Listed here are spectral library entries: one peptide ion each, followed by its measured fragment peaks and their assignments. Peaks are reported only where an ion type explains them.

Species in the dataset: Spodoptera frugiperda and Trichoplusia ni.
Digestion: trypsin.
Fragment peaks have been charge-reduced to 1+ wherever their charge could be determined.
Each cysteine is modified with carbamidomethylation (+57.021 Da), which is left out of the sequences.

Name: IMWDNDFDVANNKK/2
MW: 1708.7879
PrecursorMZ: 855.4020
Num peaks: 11
129.102 235 y1-H2O
147.113 252 y1
159.092 999 imm. W
217.137 850 a2
245.132 191 b2
574.336 325 y5
788.430 709 y7
935.489 229 y8
1164.562 301 y10
1279.611 704 y11
1465.676 779 y12
Confidence in the match: firm

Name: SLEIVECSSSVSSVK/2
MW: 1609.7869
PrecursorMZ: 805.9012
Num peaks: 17
173.128 495 a2
201.123 529 b2
215.139 165 internal LE-CO
225.124 37 internal LE-H2O
243.134 77 internal LE
330.166 774 b3
333.215 54 y3
420.246 193 y4
443.251 270 b4
519.319 45 y5
780.415 168 y8
940.447 453 y9
1051.476 72 y10-H2O
1069.489 828 y10
1168.551 999 y11
1281.636 132 y12
1410.667 137 y13
Confidence in the match: firm

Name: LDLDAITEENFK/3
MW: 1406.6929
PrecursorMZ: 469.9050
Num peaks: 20
120.081 264 imm. F
129.102 247 y1-H2O
130.086 55 y1-NH3
147.113 136 y1
187.070 104 internal DA
201.124 367 a2
229.119 330 b2
294.183 126 y2
300.157 152 internal LDA
344.147 388 internal DLD
408.223 95 y3
415.182 530 internal DLDA
457.230 128 b4
474.187 88 internal TEEN
500.273 103 a5
519.255 86 y4-H2O
528.261 150 b5
537.268 433 y4
666.309 406 y5
767.353 999 y6
Confidence in the match: firm

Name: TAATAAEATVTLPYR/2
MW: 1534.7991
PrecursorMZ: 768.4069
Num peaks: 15
145.097 89 a2
173.092 323 b2
175.119 75 y1
226.119 98 b3-H2O
244.130 223 b3
327.167 218 b4-H2O
418.214 60 y3-NH3
435.236 336 y3
469.243 109 b6-H2O
649.364 125 y5
849.481 311 y7
920.518 679 y8
1120.604 999 y10
1191.639 588 y11
1292.691 129 y12
Confidence in the match: firm

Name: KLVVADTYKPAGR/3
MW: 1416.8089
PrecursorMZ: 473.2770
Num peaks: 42
136.076 131 imm. Y
171.112 16 internal VA
171.149 119 internal VV-CO
175.119 62 y1
185.165 130 internal LV-CO
199.144 86 internal VV
200.619 42 y4^2+
213.160 149 internal LV
224.176 18 b2-H2O
225.159 21 b2-NH3
232.140 13 y2
242.186 15 b2
264.665 44 y5^2+
270.109 13 internal ADT-H2O
288.119 24 internal ADT
292.165 59 internal YK
303.177 21 y3
312.229 21 internal LVV
323.246 15 b3-H2O
324.229 19 b3-NH3
341.256 17 b3
382.219 15 y4-H2O
383.207 24 y4-NH3
385.207 15 internal VVAD
387.191 24 internal VADT
400.231 999 y4
440.323 15 b4
467.600 65 precursor-NH3^3+
480.754 24 y9-H2O^2+
528.326 241 y5
530.286 45 y10-H2O^2+
626.386 42 b6
691.390 186 y6
727.438 52 b7
792.438 154 y7
862.505 18 a8
890.505 37 b8
907.465 331 y8
978.502 747 y9
1077.569 703 y10
1176.639 516 y11
1289.727 272 y12
Confidence in the match: firm